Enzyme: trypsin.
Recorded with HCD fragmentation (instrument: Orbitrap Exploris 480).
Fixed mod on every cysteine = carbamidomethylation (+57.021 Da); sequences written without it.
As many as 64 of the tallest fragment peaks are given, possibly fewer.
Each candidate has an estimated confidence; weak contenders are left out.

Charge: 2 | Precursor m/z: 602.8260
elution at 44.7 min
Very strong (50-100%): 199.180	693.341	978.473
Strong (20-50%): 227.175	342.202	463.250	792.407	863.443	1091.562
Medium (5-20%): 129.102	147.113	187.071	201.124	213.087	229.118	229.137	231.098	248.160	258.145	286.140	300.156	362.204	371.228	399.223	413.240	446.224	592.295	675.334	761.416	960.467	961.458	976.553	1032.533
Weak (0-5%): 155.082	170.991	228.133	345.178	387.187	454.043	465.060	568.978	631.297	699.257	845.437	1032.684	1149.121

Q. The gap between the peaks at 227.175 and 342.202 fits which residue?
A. The spacing comes out at 115.027. That corresponds to aspartate (D), residue mass 115.027.

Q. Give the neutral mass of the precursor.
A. Result 1203.637 Da; calc: (m/z − 1.00728) × 2.

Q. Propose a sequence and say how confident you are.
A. ILDAVTETNTK
Probability correct: 99%
Other possibilities: none close

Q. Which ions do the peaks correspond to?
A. y(1)-H2O at 129.10, y(1) at 147.11, int(DA) at 187.07, a(2) at 199.18, int(VT) at 201.12, int(TE-H2O) at 213.09, b(2) at 227.18, int(LD) at 229.12, int(TE) at 231.10, y(2) at 248.16, int(DAV) at 286.14, int(LDA) at 300.16, b(3) at 342.20, y(3)-NH3 at 345.18, y(3) at 362.20, int(DAVT) at 387.19, int(LDAV) at 399.22, b(4) at 413.24, y(4)-NH3 at 446.22, y(4) at 463.25, y(5) at 592.30, y(6)-H2O at 675.33, y(6) at 693.34, y(7) at 792.41, y(8)-H2O at 845.44, y(8) at 863.44, y(9)-H2O at 960.47, y(9)-NH3 at 961.46, y(9) at 978.47, y(10) at 1091.56